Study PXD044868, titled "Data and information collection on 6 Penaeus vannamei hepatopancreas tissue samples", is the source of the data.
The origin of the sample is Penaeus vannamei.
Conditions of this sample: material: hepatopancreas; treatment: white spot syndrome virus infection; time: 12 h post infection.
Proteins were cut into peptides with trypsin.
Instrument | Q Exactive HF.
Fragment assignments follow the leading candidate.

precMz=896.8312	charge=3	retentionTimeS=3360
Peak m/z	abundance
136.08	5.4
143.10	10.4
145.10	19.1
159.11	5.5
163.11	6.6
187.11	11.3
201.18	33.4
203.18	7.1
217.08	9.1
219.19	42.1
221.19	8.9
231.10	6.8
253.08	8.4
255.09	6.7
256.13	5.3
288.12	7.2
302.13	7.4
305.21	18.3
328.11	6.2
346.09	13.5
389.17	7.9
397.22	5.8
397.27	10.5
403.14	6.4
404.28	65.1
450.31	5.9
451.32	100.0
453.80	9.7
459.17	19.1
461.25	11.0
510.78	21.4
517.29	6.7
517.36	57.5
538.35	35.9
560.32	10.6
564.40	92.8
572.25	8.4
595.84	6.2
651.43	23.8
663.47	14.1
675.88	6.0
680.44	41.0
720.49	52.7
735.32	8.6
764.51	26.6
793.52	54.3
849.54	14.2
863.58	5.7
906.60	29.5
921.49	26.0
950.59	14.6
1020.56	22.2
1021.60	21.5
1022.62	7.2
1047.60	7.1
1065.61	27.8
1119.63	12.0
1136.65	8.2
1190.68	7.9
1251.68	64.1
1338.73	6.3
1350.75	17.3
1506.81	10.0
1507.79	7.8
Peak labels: 451.32 [y1+] | 564.40 [y2+] | 663.47 [y3+] | 720.49 [y4+] | 849.54 [y5+] | 950.59 [y6+] | 1065.61 [y7+] | 1338.73 [y10+] | 404.28 [b1+] | 517.36 [b2+] | 680.44 [b3+] | 793.52 [b4+] | 906.60 [b5+] | 1136.65 [b7+] | 1251.68 [b8+] | 1350.75 [b9+] | 1047.60 [y7-H2O+] | 1506.81 [b11-H2O+] | 159.11 [int VS-CO] | 187.11 [int VS] | 217.08 [int DT] | 231.10 [int TE] | 288.12 [int TEG] | 302.13 [int DVS] | 346.09 [int DDD] | 389.17 [int DVSS] | 459.17 [int LDDD] | 136.08 [Imm-Y] | 305.21 [intact tag]
Candidates, best first:
1) [+304.2054]-VIYLLDDDVSSVDTEGVLK[+304.2054], probability 99%
PTMs: an iTRAQ 8-plex tag on the N-terminus and an iTRAQ 8-plex tag on K19; Chemical formula: C106[13C]14H198N26[15N]2O40; Calculated mass: 2687.4731 Da; Mass error: -0.5 ppm; Cleavages seen: 15 of 18; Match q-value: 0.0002; Species: Penaeus vannamei; Stretches of unproven order: S10-V12